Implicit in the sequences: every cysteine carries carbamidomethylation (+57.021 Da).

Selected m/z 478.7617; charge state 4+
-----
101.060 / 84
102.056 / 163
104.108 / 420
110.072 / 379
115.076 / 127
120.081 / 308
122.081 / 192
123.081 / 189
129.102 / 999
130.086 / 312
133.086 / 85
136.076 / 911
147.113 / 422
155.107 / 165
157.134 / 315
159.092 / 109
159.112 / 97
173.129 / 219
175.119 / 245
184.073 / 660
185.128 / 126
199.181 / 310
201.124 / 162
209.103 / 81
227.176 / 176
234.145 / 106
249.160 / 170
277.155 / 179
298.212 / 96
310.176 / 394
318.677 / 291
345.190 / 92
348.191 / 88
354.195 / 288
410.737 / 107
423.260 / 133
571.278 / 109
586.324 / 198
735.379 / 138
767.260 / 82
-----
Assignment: LIAISLDSVEDHKAWSK
ID confidence: 0.90
Formula: C86H138N22O27 | Error: +3.9 ppm | Explained intensity: 32% | Bond coverage: 4 of 16 | Observed mass: 1911.018 Da
Ions assigned:
| m/z | ion |
|---|---|
| 129.102 | y1-H2O |
| 147.113 | y1 |
| 110.072 | imm H |
| 130.086 | y1-NH3 |
| 199.181 | a2 |
| 227.176 | b2 |
| 102.056 | imm E |
| 159.092 | imm W |
| 234.145 | y2 |
| 298.212 | b3 |

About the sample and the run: The specimen is from Macrostomum lignano. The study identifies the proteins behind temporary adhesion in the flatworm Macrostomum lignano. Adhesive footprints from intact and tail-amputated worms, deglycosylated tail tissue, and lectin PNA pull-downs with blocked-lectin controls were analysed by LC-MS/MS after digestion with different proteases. Sample conditions: strain: DV1. Digestion was done with trypsin. Fragmentation: HCD; instrument: Q Exactive.